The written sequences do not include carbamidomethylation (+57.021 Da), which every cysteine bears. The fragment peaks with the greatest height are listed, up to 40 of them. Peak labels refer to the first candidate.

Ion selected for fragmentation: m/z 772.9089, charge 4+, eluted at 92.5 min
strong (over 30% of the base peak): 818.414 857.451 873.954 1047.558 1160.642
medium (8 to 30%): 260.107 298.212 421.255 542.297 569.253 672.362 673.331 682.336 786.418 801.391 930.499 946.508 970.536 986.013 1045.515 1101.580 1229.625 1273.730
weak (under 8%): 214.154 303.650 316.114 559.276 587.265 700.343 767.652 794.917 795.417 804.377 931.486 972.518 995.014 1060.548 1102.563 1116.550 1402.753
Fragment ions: 421.26: y3; 818.41: y7; 946.51: y8; 1047.56: y9; 1160.64: y10; 1273.73: y11; 1402.75: y12; 794.92: y14²⁺; 873.95: y16²⁺; 930.50: y17²⁺; 298.21: b3; 857.45: b8; 970.54: b9; 1101.58: b10; 1229.63: b11; 801.39: y7-NH3; 986.01: y18-NH3²⁺; 260.11: internal MQ; 316.11: internal GEE; 795.42: y14²⁺ M+1
Peptide: IALMKDGQIMQIGTGEEILTKPANDFVR [almost certain]
Modifications: none
Molecular formula: C135H226N36O42S2
Calculated mass: 3087.6097 Da
Intensity explained: 74%
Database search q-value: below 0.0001
Taxon: Streptococcus mutans
Neutral mass: 3087.606 Da
Residues the ladder does not order: I1-L3, M4-Q8, G13-T14, G15-E16, P22-D25, F26-R28

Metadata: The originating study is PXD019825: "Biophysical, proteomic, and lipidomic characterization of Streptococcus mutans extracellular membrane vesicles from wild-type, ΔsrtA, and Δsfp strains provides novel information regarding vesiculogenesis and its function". Sample organism: Streptococcus mutans serotype C. Conditions of this sample: material: cytoplasmic membrane; medium: Terleckyj defined medium; genotype: srtA deletion. Proteolysis: trypsin. MS used: Q Exactive HF.